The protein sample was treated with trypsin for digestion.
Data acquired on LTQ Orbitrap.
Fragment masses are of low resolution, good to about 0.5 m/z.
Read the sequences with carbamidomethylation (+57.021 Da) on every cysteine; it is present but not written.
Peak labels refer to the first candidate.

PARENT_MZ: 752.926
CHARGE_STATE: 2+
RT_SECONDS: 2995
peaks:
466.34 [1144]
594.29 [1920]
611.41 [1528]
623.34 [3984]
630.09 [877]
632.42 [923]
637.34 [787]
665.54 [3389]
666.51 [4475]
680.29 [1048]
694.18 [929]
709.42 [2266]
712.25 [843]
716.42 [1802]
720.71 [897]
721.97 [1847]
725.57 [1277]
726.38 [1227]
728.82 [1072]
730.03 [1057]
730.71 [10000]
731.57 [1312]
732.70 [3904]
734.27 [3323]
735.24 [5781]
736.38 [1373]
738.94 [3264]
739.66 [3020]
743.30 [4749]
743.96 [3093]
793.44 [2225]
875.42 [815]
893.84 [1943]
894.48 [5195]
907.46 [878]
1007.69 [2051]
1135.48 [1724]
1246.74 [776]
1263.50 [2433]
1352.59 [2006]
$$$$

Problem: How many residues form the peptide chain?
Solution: A total of 13 residues.

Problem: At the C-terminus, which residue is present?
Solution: K, lysine.

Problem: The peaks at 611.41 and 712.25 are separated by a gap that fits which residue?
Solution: A gap of 100.84 fits threonine (T), residue mass 101.05.

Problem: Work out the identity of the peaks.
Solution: {"466.34": "y4", "665.54": "y6", "793.44": "y7", "894.48": "y8", "1007.69": "y9", "1135.48": "y10", "1263.50": "y11", "632.42": "y11^2+", "611.41": "b5", "712.25": "b6", "1352.59": "b12", "1246.74": "y11-17", "594.29": "y5 or b5-17", "743.96": "precursor-18^2+"}

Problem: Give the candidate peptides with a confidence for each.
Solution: LQQQLTQAQEALK[Label:13C(6)]
Probability correct: 0.99

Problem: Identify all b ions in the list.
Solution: b5, b6 and b12.

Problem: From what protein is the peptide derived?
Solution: Transducin beta-like protein 2 (Tbl2, Q9R099), residues 423 to 435.